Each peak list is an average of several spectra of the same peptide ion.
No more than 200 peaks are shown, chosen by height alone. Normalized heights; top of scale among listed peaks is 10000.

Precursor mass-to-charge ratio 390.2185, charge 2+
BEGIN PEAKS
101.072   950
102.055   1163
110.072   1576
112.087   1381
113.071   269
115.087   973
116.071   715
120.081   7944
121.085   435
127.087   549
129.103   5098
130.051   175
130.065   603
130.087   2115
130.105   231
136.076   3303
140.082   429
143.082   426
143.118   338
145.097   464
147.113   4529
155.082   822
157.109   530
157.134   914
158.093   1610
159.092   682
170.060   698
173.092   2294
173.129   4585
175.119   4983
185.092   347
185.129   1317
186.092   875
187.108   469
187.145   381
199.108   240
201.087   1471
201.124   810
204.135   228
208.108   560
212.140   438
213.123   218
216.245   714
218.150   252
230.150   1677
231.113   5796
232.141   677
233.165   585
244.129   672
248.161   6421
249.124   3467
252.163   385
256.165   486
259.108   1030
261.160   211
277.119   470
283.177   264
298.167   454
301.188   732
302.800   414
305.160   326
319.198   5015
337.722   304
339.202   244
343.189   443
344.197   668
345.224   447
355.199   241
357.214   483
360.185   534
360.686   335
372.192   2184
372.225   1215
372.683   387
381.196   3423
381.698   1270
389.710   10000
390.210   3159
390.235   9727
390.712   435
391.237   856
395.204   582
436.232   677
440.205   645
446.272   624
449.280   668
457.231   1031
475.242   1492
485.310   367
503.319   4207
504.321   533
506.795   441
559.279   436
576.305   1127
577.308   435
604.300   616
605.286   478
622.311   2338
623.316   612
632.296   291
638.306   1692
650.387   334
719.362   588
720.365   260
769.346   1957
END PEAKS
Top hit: EFLAATK (confidence 0.99)
Modified residues: none | Molecular formula: C36H58N8O11 | Calculated monoisotopic mass: 778.4225 Da | Share of listed intensity explained: 35% | Bonds covered: 5 of 6 | Taxon: Escherichia coli
Peak assignments: 102.055 -> a1, 120.081 -> immonium F, 121.085 -> immonium F isotope, 129.103 -> y1-H2O, 130.087 -> y1-NH3, 147.113 -> y1, 187.108 -> y4-NH3 2+, 230.150 -> y2-H2O, 244.129 -> internal AAT, 248.161 -> y2, 249.124 -> a2, 252.163 -> y5 2+, 256.165 -> internal LAA, 259.108 -> b2-H2O, 277.119 -> b2, 301.188 -> y3-H2O, 319.198 -> y3, 357.214 -> internal LAAT, 372.192 -> b3-H2O, 372.225 -> y4-H2O, 485.310 -> y5-H2O, 503.319 -> y5, 504.321 -> y5 isotope, 650.387 -> y6

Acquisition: The specimen is from Escherichia coli. Fragment ions were generated by HCD.